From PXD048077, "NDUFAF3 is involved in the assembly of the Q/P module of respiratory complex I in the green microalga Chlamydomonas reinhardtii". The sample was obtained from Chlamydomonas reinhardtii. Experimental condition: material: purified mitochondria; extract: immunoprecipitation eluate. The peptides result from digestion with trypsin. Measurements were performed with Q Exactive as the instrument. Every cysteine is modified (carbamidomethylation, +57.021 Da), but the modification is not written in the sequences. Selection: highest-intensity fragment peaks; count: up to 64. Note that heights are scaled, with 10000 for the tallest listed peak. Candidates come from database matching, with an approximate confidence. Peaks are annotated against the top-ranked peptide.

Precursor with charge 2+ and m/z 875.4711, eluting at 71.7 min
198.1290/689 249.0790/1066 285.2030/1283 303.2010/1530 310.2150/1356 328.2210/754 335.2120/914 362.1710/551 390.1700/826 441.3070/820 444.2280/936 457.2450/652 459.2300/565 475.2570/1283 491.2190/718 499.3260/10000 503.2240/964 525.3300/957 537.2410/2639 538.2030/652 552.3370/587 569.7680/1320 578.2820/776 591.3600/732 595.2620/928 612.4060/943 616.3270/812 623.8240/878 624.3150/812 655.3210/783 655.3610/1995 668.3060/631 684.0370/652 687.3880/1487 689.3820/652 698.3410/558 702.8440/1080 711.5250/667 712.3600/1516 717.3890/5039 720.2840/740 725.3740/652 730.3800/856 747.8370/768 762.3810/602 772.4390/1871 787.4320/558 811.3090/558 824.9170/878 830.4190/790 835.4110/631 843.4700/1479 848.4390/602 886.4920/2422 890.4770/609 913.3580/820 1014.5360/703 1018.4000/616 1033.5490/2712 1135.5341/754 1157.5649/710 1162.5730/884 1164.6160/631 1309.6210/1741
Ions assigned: 303.2010 y3, 499.3260 y5, 612.4060 y6, 772.4390 y7, 886.4920 y8, 1033.5490 y9, 1162.5730 y10, 1309.6210 y11, 655.3210 y11(2+), 762.3810 y13(2+), 328.2210 b3, 441.3070 b4, 717.3890 b6, 702.8440 y12-H2O(2+), 730.3800 y13-CH4SO(2+), 310.2150 b3-H2O, 843.4700 precursor-CH4SO(2+), 362.1710 internal-TLM(ox), 390.1700 internal-LM(ox)E, 475.2570 internal-LTLM(ox), 491.2190 internal-TLM(ox)E, 537.2410 internal-LM(ox)EF
Top hit: LLTLM(ox)EFNCLPVVGK 99%
Matched intensity: 54%
Cleavages seen: 10 of 14
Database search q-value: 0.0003
Species: Chlamydomonas reinhardtii
Precursor neutral mass: 1748.928 Da
Order taken from the database: P11-V12, V13-K15